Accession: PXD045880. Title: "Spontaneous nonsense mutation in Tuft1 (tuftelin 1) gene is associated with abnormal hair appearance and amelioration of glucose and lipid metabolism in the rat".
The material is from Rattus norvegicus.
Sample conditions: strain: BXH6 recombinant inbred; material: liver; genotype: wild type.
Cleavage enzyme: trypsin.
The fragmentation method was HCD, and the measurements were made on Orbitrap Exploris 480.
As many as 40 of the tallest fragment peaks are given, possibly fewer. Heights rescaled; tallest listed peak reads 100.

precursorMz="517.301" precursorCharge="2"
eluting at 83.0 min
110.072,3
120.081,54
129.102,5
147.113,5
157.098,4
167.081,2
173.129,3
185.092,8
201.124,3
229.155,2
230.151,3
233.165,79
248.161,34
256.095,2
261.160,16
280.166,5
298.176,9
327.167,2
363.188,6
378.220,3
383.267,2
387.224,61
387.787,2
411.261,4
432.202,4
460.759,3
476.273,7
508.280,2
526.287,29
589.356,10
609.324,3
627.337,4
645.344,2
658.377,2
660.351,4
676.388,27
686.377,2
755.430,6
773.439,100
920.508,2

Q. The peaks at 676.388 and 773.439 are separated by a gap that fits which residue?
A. The residue mass of proline (P) is 97.053, which matches the gap of 97.051.

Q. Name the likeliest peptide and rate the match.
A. LFPSLLDTK
Assignment confidence: very high

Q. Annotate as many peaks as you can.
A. 147.113 y1, 248.161 y2, 363.188 y3, 476.273 y4, 589.356 y5, 676.388 y6, 773.439 y7, 387.224 y7^2, 920.508 y8, 460.759 y8^2, 261.160 b2, 129.102 y1-H2O, 230.151 y2-H2O, 658.377 y6-H2O, 755.430 y7-H2O, 378.220 y7-H2O^2, 233.165 a2, 157.098 PS-CO internal, 167.081 PS-H2O internal, 173.129 SL-CO internal, 185.092 PS internal, 201.124 SL internal, 280.166 PSL-H2O internal, 298.176 PSL internal, 411.261 PSLL internal, 526.287 PSLLD internal, 627.337 PSLLDT internal, 120.081 immonium F

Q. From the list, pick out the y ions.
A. y1, y2, y3, y4, y5, y6, y7 and y8.

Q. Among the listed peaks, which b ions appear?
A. b2.